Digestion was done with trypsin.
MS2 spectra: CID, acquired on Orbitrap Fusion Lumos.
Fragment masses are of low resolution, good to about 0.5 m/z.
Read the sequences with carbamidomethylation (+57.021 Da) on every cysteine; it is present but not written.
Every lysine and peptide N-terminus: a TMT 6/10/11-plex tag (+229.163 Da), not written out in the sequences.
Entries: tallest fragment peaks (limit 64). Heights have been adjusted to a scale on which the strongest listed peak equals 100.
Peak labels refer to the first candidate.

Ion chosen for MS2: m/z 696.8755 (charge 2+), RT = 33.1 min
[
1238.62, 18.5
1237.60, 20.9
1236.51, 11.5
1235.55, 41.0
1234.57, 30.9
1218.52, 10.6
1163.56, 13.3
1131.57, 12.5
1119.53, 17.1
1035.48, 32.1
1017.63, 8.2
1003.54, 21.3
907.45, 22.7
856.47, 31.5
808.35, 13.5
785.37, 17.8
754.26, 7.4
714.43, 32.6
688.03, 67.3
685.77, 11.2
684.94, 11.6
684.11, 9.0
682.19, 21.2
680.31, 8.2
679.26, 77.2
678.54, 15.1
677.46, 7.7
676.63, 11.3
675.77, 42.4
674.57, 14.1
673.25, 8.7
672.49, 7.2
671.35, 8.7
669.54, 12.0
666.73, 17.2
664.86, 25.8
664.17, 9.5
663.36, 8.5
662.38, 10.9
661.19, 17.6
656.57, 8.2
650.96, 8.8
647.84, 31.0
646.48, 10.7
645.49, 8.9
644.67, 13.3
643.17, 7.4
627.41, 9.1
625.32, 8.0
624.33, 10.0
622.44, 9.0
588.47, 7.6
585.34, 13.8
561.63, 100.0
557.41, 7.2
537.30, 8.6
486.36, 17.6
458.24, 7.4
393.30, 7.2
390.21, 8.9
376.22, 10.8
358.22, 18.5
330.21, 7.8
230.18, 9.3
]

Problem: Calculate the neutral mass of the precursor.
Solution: Mass (neutral) 1391.736 Da, computed as (m/z − 1.00728) × 2.

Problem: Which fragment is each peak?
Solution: y3 +QSR = 390.21 | y4 +F = 537.30 | y6 +AA = 679.26 | y7 +E = 808.35 | y8 +V = 907.45 | y9 +Q = 1035.48 | b1 +Q = 358.22 | b2 +Q = 486.36 | b3 +V = 585.34 | b4 +E = 714.43 | b5 +A = 785.37 | b6 +A = 856.47 | b7 +F = 1003.54 | b8 +Q = 1131.57 | b9 +S = 1218.52 | a1 = 330.21 | a2 = 458.24 | a3 = 557.41 | parent-H2O^2+ = 688.03 | y6 isotope = 680.31

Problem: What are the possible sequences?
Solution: QQVEAAFQSR - firm, 99%